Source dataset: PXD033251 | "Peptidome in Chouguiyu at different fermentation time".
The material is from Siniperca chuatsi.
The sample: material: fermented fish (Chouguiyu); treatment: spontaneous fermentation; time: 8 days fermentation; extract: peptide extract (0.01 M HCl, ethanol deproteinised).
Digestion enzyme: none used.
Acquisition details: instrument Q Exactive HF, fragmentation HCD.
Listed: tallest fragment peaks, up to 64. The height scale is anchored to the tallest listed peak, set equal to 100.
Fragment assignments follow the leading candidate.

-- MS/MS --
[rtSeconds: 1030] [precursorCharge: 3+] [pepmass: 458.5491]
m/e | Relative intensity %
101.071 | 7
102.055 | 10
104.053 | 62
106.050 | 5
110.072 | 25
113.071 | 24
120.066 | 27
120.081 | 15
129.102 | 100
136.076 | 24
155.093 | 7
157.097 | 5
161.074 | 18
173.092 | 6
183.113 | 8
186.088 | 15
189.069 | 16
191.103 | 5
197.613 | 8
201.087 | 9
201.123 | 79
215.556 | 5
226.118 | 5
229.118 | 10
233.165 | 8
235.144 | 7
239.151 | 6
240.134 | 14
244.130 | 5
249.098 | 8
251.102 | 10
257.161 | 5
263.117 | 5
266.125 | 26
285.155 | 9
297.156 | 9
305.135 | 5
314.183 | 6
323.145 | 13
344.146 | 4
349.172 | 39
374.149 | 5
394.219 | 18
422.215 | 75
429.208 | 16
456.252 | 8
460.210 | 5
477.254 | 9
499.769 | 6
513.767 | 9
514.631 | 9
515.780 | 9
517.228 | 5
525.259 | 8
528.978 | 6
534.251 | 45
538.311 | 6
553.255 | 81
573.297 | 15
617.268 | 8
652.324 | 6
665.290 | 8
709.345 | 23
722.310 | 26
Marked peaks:
| m/z | ion |
|---|---|
| 106.050 | y1 |
| 349.172 | y3 |
| 534.251 | y5 |
| 665.290 | y6 |
| 722.310 | y7 |
| 266.125 | b2 |
| 323.145 | b3 |
| 422.215 | b4 |
| 553.255 | b5 |
| 652.324 | b6 |
| 709.345 | b7 |
| 517.228 | y5-NH3 |
| 249.098 | b2-NH3 |
| 305.135 | b3-H2O |
| 394.219 | a4 |
| 525.259 | a5 |
| 129.102 | internal-GV-CO |
| 157.097 | internal-GV |
| 161.074 | internal-GM-CO |
| 186.088 | internal-QG |
| 189.069 | internal-GM |
| 244.130 | internal-KD |
| 257.161 | internal-QK |
| 285.155 | internal-QGV |
| 314.183 | internal-GQK |
| 374.149 | internal-GMGQ |
| 429.208 | internal-GQKD |
| 101.071 | Q immonium |
| 104.053 | M immonium |
| 110.072 | H immonium |
Peptide matches:
1) HQGVMVGMGQKDS 99%
Modifications: none
Elemental formula: C55H92N18O19S2
Precursor error: +2.0 ppm
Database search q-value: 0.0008
Precursor neutral mass: 1372.625 Da